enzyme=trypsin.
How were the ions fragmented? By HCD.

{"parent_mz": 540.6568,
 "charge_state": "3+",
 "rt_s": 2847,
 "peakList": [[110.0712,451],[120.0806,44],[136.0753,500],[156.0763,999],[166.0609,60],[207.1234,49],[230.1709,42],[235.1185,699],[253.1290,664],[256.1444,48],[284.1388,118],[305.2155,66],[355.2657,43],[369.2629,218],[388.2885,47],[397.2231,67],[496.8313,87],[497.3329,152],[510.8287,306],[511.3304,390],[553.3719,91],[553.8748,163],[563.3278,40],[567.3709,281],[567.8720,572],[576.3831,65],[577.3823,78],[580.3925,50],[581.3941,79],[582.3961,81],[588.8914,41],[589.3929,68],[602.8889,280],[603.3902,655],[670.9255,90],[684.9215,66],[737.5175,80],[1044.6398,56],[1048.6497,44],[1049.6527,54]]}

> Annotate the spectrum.
y1 +H (156.0763), y2 +P (253.1290), b1 +[TMTpro]-K[TMTpro] (737.5175), b1++ (369.2629), b3++ +PW (510.8287), b4++ +L (567.3709), b5++ +A (602.8889), y2-H2O (235.1185), internal PW-CO (256.1444), internal PW (284.1388), internal PWL (397.2231), imm. H (110.0712), imm. Y (136.0753), tag ion (305.2155), b3++ isotope (511.3304)

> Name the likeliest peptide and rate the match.
[TMTpro]-K[TMTpro]PWLAYPH - 99%

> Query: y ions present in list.
y1 and y2.

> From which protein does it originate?
Prenylcysteine oxidase 1 (PCYOX1, Q9UHG3), residues 431 to 438.

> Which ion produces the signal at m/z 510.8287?
The ion at m/z 510.8287 is b3++, corresponding to the first 3 residues (KPW), charge 2+.

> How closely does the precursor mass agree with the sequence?
Error +0.3 ppm vs. calculated m/z 540.6566.